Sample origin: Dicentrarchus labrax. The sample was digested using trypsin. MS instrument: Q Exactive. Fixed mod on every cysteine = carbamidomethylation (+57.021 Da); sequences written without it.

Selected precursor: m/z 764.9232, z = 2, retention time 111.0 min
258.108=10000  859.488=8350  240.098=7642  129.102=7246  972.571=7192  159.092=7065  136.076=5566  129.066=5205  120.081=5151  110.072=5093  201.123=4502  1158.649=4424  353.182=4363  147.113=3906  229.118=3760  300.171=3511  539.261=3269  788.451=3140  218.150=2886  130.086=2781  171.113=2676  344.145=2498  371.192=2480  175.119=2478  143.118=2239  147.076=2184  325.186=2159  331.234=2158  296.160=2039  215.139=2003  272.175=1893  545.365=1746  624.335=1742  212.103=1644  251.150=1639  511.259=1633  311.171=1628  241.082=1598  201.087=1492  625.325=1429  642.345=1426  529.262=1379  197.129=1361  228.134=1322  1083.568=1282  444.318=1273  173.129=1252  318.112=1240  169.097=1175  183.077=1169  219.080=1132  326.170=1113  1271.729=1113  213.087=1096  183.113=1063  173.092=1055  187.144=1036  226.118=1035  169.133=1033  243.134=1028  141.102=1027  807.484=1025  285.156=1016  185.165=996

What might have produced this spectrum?
EQLWLANETLIAK
Conf.: high, 99%

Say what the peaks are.
y1-H2O at 129.10, y1-NH3 at 130.09, y1 at 147.11, W immonium at 159.09, internal-TL-CO at 187.14, internal-TL-H2O at 197.13, y2-NH3 at 201.12, internal-TL at 215.14, y2 at 218.15, b2-H2O at 240.10, b2-NH3 at 241.08, b2 at 258.11, internal-LW-CO at 272.18, internal-LW at 300.17, y3 at 331.23, b3-H2O at 353.18, b3 at 371.19, y4 at 444.32, b4-H2O at 539.26, y5 at 545.37, y7 at 788.45, y8 at 859.49, y9 at 972.57, y10 at 1158.65, y11 at 1271.73

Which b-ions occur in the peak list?
b2 and b3.

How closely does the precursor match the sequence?
The mass error is +1.4 ppm, as the calculated m/z is 764.9221.

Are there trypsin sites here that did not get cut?
There are none.

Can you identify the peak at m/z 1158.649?
The ion observed at m/z 1158.649 is y10. It represents the last 10 residues (WLANETLIAK), charge 1+.